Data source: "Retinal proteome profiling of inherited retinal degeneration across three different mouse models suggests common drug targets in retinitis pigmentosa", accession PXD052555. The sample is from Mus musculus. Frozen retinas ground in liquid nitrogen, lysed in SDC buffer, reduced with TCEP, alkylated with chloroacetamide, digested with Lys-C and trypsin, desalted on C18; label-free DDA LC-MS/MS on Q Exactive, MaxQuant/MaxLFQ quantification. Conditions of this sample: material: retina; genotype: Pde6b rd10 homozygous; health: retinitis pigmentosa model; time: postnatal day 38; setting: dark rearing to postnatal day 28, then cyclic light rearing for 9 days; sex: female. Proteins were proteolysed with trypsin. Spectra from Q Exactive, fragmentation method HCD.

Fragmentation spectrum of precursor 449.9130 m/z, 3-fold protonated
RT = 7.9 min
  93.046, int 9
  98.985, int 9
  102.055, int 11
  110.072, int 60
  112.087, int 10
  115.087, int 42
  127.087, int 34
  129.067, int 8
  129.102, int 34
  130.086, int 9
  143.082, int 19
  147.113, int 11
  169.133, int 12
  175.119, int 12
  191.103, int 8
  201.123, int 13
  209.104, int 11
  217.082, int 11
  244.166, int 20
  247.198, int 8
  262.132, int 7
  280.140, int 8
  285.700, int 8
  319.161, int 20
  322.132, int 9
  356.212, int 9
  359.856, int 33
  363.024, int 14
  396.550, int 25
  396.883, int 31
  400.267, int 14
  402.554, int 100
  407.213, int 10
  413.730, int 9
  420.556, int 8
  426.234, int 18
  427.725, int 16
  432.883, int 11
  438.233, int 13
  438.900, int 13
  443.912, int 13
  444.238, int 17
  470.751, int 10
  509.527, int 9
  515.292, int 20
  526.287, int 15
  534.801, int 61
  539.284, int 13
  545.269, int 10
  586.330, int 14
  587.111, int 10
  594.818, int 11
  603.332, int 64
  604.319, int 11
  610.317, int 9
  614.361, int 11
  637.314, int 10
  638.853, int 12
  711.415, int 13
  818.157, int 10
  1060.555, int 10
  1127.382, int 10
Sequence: AAHSRNPVDRPK
Posterior probability: 99%
Could also be: none in contention
Elemental formula: C56H94N22O17; Calculated mass: 1346.7167 Da; Explained intensity: 59%; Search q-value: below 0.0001; Species: Mus musculus; Order taken from the database: S4-N6
Annotation: y1 147.11, y2 244.17, y3 400.27, y4 515.29, y5 614.36, y6 711.42, y6^2 356.21, y9^2 534.80, y10^2 603.33, y10^3 402.55, y11^2 638.85, y11^3 426.23, b2 143.08, b3 280.14, b6 637.31, b6^2 319.16, y1-18 129.10, y1-17 130.09, y9-17^2 526.29, y10-17^2 594.82, b3-18 262.13, a2 115.09, p-18^3 443.91, p-17^3 444.24, int AH 209.10, imm. H 110.07, imm. R-17 112.09